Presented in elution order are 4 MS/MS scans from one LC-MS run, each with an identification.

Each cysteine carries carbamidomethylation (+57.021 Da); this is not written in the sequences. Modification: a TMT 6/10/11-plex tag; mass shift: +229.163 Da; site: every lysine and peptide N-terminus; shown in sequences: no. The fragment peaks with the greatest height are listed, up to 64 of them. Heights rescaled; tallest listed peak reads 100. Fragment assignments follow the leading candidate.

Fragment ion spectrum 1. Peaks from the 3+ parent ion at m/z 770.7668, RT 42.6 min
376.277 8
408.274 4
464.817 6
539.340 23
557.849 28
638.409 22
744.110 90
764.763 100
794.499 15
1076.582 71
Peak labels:
376.277: y1 +K
539.340: y2 +Y
638.409: y3 +V
794.499: y5 +GV
408.274: b3^2+ +VEK
464.817: b4^2+ +I
557.849: b6^2+ +GE
764.763: p-NH3^3+
Possible peptides: {"VEKIGEGTY[+79.9663]GVVYK isolated at M+1": "fairly high", "VEKIGEGT[+79.9663]YGVVYK isolated at M+1": "very low"}
Positional isomers that this scan does not fully resolve.

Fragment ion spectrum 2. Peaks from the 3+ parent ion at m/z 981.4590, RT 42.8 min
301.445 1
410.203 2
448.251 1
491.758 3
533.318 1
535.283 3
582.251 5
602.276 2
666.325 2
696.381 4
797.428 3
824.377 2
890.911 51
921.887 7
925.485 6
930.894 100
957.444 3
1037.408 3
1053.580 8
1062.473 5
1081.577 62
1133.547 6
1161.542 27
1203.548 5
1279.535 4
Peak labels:
448.251: y4
535.283: y5 +S
666.325: y6 +M
1037.408: y8 +Y[+79.9663]Q
1279.535: y10 +LE
930.894: y16^2+
533.318: b3 +TTT
696.381: b4 +Y
797.428: b5 +T
925.485: b6 +Q
1081.577: b8 +GV
921.887: y16-H2O^2+
1053.580: a8
410.203: int. PPSQ
582.251: int. PPSQGD
Possible peptides: {"TTTYTQGVPPSQGDLEY[+79.9663]QMSTTAR isolated at M+1": "fairly high"}

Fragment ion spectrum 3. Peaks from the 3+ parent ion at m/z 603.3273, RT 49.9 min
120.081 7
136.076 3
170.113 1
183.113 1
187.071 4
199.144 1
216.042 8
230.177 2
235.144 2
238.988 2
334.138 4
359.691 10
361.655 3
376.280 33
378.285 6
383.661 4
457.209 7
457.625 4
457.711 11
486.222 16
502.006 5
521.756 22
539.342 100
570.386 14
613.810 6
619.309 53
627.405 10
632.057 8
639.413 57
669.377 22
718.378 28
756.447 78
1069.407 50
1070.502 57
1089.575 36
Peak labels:
376.280: y1 +K
619.309: y2 +Y[+79.9663]
718.378: y3 +V
359.691: y3^2+
570.386: b4
627.405: b5 +G
756.447: b6 +E
1089.575: b9 +FGE
187.071: int. GE
120.081: imm(F)
136.076: imm(Y)
216.042: imm(Y(ph))
Possible peptides: {"VIGAGEFGEVY[+79.9663]K isolated at M+1": "fairly high"}

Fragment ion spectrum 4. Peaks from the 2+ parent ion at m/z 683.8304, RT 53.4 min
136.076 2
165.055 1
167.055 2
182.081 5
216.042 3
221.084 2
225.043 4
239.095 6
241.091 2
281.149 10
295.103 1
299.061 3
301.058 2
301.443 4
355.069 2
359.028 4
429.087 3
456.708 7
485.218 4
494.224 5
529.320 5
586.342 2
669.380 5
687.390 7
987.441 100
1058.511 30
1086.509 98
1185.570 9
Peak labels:
182.081: y1 +Y
281.149: y2 +V
529.320: b3 +IGE
586.342: b4 +G
687.390: b5 +T
987.441: b7 +Y[+79.9663]G
1086.509: b8 +V
1185.570: b9 +V
669.380: b5-H2O
1058.511: a8
301.058: int. Y[+79.9663]G
136.076: imm(Y)
216.042: imm(Y(ph))
Possible peptides: {"IGEGTY[+79.9663]GVVY": "high"}

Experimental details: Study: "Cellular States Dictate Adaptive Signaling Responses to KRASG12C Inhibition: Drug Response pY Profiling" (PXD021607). Derived from Homo sapiens. The study asks how KRAS G12C mutant lung cancer cell lines adapt their signaling after short-term treatment with the covalent KRAS G12C inhibitor ARS-1620. Phosphotyrosine peptides from untreated and treated cell lines were enriched, TMT-multiplexed and profiled to compare signaling between epithelial and mesenchymal subtypes. Peptides were produced with trypsin as the protease. The data come from Q Exactive.